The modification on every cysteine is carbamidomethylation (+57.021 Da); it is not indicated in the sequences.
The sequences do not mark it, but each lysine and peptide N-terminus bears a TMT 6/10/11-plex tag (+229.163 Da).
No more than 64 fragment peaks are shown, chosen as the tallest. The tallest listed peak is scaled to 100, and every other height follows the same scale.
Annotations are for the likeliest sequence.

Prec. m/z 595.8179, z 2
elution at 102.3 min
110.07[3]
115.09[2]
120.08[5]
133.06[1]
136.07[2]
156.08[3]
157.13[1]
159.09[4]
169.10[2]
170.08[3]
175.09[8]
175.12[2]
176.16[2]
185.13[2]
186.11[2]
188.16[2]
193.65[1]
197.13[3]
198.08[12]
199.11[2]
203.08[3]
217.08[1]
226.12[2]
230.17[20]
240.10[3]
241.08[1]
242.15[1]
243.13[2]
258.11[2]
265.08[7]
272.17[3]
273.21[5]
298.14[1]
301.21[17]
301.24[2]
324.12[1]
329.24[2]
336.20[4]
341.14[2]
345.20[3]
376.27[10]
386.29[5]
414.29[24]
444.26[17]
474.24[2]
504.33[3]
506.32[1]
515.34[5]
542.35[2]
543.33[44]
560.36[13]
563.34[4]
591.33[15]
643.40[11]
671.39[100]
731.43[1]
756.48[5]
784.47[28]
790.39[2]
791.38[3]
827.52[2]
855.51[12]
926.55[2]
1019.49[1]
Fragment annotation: 265.08 (y2 +MD) | 301.21 (b1 +A) | 414.29 (b2 +I) | 543.33 (b3 +E) | 671.39 (b4 +Q) | 784.47 (b5 +L) | 855.51 (b6 +A) | 926.55 (b7 +A) | 273.21 (a1) | 386.29 (a2) | 515.34 (a3) | 643.40 (a4) | 756.48 (a5) | 827.52 (a6) | 157.13 (int. LA-CO) | 175.09 (int. AM-CO) | 185.13 (int. LA) | 203.08 (int. AM) | 240.10 (int. EQ-H2O) | 242.15 (int. QL) | 243.13 (int. IE) | 258.11 (int. EQ) | 230.17 (whole tag)
ID: AIEQLAAMD - 99%
PTMs: only the fixed ones; Chemical formula: C48[13C]4H88N11[15N]O17S; Calculated mass: 1189.6216 Da; Explained intensity: 68%; Cleavages seen: 7 of 8; Stretches of unproven order: M8-D9

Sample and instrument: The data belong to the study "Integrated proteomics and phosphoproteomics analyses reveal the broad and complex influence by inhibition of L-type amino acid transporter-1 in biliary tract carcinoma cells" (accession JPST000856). In terms of species, the sample is from Homo sapiens. The proteins had been digested by trypsin. For these measurements the instrument was Q Exactive.